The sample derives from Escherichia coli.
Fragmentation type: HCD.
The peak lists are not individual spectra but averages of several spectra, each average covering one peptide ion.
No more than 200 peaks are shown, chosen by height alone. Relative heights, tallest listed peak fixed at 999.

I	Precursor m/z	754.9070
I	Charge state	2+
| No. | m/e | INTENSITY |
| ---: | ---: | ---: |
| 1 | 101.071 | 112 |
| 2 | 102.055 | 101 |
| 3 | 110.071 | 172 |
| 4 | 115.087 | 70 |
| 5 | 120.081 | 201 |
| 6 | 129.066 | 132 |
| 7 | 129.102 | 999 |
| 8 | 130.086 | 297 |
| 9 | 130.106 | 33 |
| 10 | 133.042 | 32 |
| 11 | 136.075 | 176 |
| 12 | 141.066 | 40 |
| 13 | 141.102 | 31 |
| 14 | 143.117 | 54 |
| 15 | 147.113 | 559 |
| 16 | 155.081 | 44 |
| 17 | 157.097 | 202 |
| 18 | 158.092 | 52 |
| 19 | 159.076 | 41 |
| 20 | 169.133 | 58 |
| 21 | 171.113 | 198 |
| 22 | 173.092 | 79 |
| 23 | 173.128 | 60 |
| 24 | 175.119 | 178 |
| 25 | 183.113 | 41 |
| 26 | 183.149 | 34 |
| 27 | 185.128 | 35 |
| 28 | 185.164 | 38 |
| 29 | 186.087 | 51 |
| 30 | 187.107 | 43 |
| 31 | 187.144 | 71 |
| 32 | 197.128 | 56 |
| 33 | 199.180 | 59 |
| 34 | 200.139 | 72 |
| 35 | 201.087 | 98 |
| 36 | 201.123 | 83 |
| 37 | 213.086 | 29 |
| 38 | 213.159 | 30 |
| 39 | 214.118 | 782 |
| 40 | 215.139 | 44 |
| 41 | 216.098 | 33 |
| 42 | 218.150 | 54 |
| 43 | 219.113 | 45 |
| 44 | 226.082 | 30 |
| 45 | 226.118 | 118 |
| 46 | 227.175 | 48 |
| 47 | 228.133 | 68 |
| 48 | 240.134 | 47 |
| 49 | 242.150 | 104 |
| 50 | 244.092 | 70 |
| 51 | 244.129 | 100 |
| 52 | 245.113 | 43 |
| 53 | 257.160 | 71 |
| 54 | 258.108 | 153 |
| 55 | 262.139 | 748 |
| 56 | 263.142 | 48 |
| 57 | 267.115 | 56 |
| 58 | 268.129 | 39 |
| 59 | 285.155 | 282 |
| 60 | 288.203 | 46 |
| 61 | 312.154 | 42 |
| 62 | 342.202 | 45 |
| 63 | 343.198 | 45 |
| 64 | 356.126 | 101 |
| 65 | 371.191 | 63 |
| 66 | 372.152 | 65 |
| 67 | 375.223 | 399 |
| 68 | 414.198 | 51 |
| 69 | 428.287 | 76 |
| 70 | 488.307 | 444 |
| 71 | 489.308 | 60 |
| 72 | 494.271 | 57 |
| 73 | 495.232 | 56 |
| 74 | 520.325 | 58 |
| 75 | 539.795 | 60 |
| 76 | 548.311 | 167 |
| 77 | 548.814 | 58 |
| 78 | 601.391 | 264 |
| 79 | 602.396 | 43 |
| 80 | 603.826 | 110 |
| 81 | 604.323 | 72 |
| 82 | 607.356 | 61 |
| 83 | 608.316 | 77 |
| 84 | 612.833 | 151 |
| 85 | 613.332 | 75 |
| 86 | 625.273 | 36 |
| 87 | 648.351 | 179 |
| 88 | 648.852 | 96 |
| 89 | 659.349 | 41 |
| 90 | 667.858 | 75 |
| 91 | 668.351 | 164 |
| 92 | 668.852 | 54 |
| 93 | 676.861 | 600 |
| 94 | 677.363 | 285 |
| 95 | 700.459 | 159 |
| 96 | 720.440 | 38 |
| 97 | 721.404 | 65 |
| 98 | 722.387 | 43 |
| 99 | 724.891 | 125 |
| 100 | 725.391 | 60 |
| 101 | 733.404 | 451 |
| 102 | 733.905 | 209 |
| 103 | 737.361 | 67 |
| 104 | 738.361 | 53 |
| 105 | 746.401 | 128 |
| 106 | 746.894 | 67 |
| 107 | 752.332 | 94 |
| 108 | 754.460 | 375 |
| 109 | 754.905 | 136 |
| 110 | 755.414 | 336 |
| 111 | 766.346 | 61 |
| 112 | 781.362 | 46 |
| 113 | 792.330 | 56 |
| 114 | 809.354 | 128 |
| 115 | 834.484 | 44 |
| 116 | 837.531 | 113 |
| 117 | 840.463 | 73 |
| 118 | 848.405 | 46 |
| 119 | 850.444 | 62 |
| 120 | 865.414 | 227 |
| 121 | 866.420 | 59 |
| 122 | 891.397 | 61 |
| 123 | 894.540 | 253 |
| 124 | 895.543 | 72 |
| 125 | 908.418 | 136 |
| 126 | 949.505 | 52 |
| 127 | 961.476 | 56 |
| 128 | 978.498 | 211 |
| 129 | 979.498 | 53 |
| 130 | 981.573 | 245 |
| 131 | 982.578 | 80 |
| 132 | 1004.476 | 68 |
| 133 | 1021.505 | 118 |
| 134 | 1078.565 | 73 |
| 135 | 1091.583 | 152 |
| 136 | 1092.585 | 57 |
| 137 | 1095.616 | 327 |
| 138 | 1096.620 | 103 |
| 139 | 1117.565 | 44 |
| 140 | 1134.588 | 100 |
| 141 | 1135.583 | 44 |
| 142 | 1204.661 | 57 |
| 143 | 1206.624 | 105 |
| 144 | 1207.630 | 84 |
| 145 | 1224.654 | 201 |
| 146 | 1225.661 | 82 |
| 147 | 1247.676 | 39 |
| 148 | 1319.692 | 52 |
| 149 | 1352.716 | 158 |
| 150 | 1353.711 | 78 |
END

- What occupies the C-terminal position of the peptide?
  It is lysine (K).

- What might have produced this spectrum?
  [Carbamyl]-IGAENSGHVILLDK - very high

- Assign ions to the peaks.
  147.113 y1 +K, 262.139 y2 +D, 375.223 y3 +L, 488.307 y4 +L, 601.391 y5 +I, 700.459 y6 +V, 894.540 y8 +GH, 981.573 y9 +S, 1095.616 y10 +N, 548.311 y10^2+, 1224.654 y11 +E, 612.833 y11^2+, 648.351 y12^2+ +A, 1352.716 y13 +G, 676.861 y13^2+, 157.097 b1 +[Carbamyl]-I, 214.118 b2 +G, 285.155 b3 +A, 414.198 b4 +E, 809.354 b8, 908.418 b9 +V, 1021.505 b10 +I, 1134.588 b11 +L, 1247.676 b12 +L, 130.086 y1-NH3, 244.129 y2-H2O, 245.113 y2-NH3, 539.795 y10-NH3^2+, 603.826 y11-H2O^2+, 667.858 y13-H2O^2+, 668.351 y13-NH3^2+, 792.330 b8-NH3, 891.397 b9-NH3, 1004.476 b10-NH3, 1117.565 b11-NH3, 129.102 a1, 257.160 a3, 781.362 a8, 754.905 prec^2+, 101.071 int(GA-CO), 129.066 int(GA), 173.092 int(AE-CO), 185.164 int(VI-CO), 199.180 int(IL-CO), 201.087 int(AE), 213.159 int(VI), 216.098 int(EN-CO), 226.082 int(EN-H2O), 227.175 int(IL), 244.092 int(EN), 258.108 int(GAE), 342.202 int(LLD), 372.152 int(GAEN), 102.055 Imm-E, 110.071 Imm-H, 130.106 a1 iso1, 263.142 y2 iso1, 489.308 y4 iso1, 548.814 y10^2+ iso1, 602.396 y5 iso1, 604.323 y11-H2O^2+ iso1, 613.332 y11^2+ iso1, 648.852 y12^2+ iso1, 668.852 y13-NH3^2+ iso1, 677.363 y13^2+ iso1, 895.543 y8 iso1, 982.578 y9 iso1, 1096.620 y10 iso1, 1135.583 b11 iso1, 1225.661 y11 iso1, 1353.711 y13 iso1

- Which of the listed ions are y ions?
  y1, y2, y3, y4, y5, y6, y8, y9, y10, y11, y12 and y13.

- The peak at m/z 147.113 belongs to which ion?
  It is y1 at m/z 147.113: the last residue (K), charge 1+.

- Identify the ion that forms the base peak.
  Assignment for m/z 129.102: a1, i.e. the first residue (I), charge 1+, minus CO.